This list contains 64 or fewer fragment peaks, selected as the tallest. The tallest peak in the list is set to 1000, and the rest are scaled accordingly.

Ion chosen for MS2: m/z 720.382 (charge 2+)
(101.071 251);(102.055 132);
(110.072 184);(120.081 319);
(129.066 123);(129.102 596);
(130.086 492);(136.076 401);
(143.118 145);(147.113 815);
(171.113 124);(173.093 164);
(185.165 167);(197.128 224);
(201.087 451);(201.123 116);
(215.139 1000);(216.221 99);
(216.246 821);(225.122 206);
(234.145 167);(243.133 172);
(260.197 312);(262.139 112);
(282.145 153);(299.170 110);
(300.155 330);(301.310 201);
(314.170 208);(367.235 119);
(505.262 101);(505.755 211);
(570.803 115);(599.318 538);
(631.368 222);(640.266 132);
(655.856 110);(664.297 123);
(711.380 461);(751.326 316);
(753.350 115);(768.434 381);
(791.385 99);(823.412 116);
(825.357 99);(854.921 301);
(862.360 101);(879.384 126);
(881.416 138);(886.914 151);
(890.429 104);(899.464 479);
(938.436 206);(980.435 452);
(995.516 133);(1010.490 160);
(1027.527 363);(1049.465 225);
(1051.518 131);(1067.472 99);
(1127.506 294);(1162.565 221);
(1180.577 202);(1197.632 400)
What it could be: {"EIGLQMHEELLK": "high, 99%"}
Molecular formula: C63H106N16O20S; Theoretical neutral mass: 1438.7490 Da; Backbone bonds with an ion: 11 of 11; Organism: Mus musculus; Residues the ladder does not order: none
Peak identities: a2 (215.139), y1 (147.113), y1-H2O (129.102), y10^2 (599.318), y1-NH3 (130.086), y7 (899.464), precursor-H2O^2 (711.380), y10 (1197.632), y6 (768.434), y8 (1027.527), b3 (300.155), y2 (260.197), Q immonium (101.071), b9-H2O (1049.465), y5 (631.368), b10-H2O (1162.565), y8-NH3^2 (505.755), b8 (938.436), b2-H2O (225.122), b10 (1180.577), H immonium (110.072), b2 (243.133), y8-NH3 (1010.490), b3-H2O (282.145), internal IG-CO (143.118), a1 (102.055), internal IG (171.113), y9^2 (570.803), internal GLQ (299.170), y11^2 (655.856), y8-H2O^2 (505.262), b7-H2O (791.385), b9 (1067.472)
Further peaks fit a co-eluting peptide: AELFTQSCADLDK [z=2] - b2 (201.087), y2 (262.139), b3 (314.170), y6 (664.297), y7 (751.326), y8 (879.384), y9 (980.435), y10 (1127.506)

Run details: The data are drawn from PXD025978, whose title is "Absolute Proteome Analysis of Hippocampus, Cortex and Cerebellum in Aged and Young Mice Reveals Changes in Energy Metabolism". The sample analysed here came from Mus musculus. Sample details: strain: C57BL/10J; extract: SDS lysate, MED FASP LysC and trypsin digest. The protease here was trypsin. The peptide ions were fragmented by HCD; the mass spectrometer was Q Exactive HF.